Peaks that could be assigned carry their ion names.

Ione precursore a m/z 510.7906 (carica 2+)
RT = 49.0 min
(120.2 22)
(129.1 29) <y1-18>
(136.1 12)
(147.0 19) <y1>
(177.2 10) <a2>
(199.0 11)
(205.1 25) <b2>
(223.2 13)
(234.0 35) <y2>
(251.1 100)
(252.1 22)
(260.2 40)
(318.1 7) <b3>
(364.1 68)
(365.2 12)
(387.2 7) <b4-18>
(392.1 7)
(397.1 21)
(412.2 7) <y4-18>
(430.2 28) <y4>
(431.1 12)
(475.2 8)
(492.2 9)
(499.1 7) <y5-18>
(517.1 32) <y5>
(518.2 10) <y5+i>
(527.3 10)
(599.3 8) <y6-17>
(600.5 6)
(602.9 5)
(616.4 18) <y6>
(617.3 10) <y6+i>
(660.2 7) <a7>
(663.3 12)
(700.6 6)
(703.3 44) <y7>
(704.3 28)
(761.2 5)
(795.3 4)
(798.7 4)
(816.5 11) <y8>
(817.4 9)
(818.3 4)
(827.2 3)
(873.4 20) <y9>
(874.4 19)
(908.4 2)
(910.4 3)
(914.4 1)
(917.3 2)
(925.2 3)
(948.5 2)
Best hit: FGLSVSPVSK, confident
PTMs: none
Chemical formula: C47H77N11O14
Calculated monoisotopic mass: 1019.5651 Da
Mass error: +1.5 ppm
Bond coverage: 8 of 9
Measured neutral mass: 1019.567 Da
Order taken from the database: P7-V8

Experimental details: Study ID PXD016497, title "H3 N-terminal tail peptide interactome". The specimen is from Xenopus laevis. Sample conditions: material: egg extract; extract: biotinylated H3.3 N-terminal tail peptide pull-down, streptavidin beads. Proteins were proteolysed with trypsin. Peptides were fragmented with HCD and the spectra were recorded on Orbitrap Fusion. Low-resolution MS/MS; allow 0.5 m/z on fragment masses.